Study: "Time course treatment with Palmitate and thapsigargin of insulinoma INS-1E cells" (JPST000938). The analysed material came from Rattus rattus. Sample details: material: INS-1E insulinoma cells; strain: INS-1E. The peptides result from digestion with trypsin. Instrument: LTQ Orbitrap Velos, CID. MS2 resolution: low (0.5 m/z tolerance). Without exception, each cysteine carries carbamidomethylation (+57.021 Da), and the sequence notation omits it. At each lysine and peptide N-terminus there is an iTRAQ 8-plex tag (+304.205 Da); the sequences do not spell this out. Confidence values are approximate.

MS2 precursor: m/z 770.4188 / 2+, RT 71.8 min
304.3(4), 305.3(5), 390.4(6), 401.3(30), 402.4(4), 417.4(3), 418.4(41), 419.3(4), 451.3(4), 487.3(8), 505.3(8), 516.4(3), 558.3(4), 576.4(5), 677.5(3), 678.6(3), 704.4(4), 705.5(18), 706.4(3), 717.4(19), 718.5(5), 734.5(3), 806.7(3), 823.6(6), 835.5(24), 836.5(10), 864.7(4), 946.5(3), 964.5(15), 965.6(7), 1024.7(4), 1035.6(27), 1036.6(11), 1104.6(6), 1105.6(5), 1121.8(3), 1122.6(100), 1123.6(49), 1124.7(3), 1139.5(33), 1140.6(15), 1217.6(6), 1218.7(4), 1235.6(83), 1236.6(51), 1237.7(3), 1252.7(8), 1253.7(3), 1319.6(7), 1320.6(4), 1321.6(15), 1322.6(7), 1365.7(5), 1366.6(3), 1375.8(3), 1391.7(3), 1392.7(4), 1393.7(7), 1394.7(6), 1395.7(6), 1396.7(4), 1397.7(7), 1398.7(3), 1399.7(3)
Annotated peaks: 401.3 = y(3) +LLR, 516.4 = y(4) +D, 734.5 = y(5) +W[Dioxidation], 835.5 = y(6) +T, 964.5 = y(7) +E, 1035.6 = y(8) +A, 1122.6 = y(9) +S, 418.4 = b(1) +L, 505.3 = b(2) +S, 576.4 = b(3) +A, 705.5 = b(4) +E, 1024.7 = b(6) +TW[Dioxidation], 1139.5 = b(7) +D, 1252.7 = b(8) +L, 1365.7 = b(9) +L, 717.4 = y(5)-NH3, 946.5 = y(7)-H2O, 1104.6 = y(9)-H2O, 487.3 = b(2)-H2O, 558.3 = b(3)-H2O, 390.4 = a(1), 677.5 = a(4), 402.4 = y(3) 13C, 419.3 = b(1) 13C, 706.4 = b(4) 13C, 718.5 = y(5)-NH3 13C, 836.5 = y(6) 13C, 965.6 = y(7) 13C, 1036.6 = y(8) 13C, 1123.6 = y(9) 13C, 1140.6 = b(7) 13C, 1253.7 = b(8) 13C, 1366.6 = b(9) 13C
Putative peptide: LSAETW[Dioxidation]DLLR - probable
Modified residues: dioxidation on W6
Intensity explained: 64%
Backbone bonds with an ion: 9 of 9
Protein: G-protein-signaling modulator 1 (Gpsm1, Q9R080)
Neutral mass: 1538.823 Da